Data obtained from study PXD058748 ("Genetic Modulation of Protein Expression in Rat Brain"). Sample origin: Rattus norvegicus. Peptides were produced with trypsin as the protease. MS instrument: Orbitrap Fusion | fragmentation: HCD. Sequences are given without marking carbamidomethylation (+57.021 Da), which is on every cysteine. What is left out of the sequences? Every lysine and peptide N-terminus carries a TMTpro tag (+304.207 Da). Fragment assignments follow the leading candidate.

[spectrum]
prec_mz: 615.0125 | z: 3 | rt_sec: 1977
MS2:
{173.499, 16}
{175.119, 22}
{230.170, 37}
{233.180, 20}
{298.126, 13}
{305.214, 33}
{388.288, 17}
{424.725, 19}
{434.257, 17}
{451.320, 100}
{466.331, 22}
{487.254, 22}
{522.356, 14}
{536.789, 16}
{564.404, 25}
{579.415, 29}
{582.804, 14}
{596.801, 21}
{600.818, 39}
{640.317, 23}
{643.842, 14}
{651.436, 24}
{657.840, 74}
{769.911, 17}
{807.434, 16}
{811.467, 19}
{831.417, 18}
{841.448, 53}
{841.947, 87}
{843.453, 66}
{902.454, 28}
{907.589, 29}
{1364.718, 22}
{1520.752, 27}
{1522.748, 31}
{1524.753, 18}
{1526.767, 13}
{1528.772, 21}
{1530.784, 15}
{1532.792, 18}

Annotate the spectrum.
y1 451.320 | intact tag 305.214 | b5-NH3 902.454 | y2 564.404 | y3 651.436 | b8++ 640.317 | b7++ 596.801 | b4++ 424.725 | y4 811.467 | b4-NH3 831.417 | b1 434.257

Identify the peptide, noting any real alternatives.
EREEALCSLK
Estimated probability: 99%

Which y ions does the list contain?
y1, y2, y3 and y4.

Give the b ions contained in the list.
b1, b4, b7 and b8.

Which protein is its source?
A-kinase anchoring protein 9 (Akap9, A0A0G2K548), residues 1104 to 1113.